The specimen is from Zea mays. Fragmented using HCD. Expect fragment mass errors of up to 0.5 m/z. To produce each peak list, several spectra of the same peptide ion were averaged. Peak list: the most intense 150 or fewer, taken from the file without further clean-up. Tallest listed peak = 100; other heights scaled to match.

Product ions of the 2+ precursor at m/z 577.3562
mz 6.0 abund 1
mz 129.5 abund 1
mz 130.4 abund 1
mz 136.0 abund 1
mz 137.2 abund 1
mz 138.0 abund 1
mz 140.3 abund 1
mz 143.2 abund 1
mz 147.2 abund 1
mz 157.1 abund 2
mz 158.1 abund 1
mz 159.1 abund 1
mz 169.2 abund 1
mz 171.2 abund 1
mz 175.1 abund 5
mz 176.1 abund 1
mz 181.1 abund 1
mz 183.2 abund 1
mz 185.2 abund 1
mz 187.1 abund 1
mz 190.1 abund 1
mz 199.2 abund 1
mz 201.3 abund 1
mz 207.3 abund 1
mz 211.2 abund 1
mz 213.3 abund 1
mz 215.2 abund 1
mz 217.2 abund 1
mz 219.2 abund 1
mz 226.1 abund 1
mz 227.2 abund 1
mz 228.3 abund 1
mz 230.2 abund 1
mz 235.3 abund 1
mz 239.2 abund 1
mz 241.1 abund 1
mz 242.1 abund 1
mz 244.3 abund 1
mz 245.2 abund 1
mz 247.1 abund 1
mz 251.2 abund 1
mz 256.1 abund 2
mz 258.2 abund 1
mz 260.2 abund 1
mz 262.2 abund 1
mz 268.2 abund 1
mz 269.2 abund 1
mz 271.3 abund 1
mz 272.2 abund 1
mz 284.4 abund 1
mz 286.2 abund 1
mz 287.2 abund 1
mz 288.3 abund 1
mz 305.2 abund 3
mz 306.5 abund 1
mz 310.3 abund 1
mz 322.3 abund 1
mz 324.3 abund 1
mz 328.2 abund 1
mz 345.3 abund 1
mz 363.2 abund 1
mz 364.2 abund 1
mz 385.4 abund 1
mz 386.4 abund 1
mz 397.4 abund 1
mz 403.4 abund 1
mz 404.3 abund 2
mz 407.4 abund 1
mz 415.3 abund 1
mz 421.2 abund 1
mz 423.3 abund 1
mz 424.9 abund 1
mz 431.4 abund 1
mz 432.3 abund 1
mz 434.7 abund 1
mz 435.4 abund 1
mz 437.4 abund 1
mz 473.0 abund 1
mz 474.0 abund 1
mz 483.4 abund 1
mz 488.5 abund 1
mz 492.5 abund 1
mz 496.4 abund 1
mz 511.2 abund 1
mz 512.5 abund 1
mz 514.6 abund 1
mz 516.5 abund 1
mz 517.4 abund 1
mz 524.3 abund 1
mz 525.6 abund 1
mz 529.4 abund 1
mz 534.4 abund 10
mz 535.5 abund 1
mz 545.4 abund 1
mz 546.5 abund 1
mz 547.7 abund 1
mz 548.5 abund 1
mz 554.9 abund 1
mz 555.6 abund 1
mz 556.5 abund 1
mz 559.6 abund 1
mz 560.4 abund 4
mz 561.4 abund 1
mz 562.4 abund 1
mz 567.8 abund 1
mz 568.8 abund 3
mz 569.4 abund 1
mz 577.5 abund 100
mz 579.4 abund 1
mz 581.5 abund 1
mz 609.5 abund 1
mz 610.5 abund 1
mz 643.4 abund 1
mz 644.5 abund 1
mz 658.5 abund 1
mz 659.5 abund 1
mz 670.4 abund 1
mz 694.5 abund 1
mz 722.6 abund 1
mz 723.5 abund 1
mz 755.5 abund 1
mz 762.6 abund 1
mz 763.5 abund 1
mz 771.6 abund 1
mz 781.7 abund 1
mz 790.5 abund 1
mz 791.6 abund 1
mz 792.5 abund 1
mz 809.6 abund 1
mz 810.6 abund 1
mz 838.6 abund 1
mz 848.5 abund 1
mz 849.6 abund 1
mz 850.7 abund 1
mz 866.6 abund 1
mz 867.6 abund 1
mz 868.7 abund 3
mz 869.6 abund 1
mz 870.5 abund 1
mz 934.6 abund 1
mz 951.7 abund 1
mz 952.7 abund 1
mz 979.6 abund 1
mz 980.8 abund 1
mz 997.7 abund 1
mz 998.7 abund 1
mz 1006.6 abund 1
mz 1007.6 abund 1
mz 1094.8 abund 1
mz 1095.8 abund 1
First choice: REPLLLSGIR (prob. 99%)
Calculated mass: 1152.6979 Da
Share of listed intensity explained: 17%
Bond coverage: 8 of 9
Order not fixed by the main ion series: P3-L4
Explained peaks: 175.1 -> y1, 345.3 -> y3, 432.3 -> y4, 545.4 -> y5, 658.5 -> y6, 868.7 -> y8, 997.7 -> y9, 286.2 -> b2, 496.4 -> b4, 609.5 -> b5, 305.2 -> b5^2, 722.6 -> b6, 809.6 -> b7, 866.6 -> b8, 979.6 -> b9, 157.1 -> y1-H2O, 271.3 -> y2-NH3, 328.2 -> y3-NH3, 415.3 -> y4-NH3, 850.7 -> y8-H2O, 269.2 -> b2-NH3, 258.2 -> a2, 694.5 -> a6, 838.6 -> a8, 951.7 -> a9, 568.8 -> precursor-H2O^2, 610.5 -> b5 M+1, 659.5 -> y6 M+1, 723.5 -> b6 M+1, 810.6 -> b7 M+1, 867.6 -> b8 M+1, 869.6 -> y8 M+1, 980.8 -> b9 M+1, 998.7 -> y9 M+1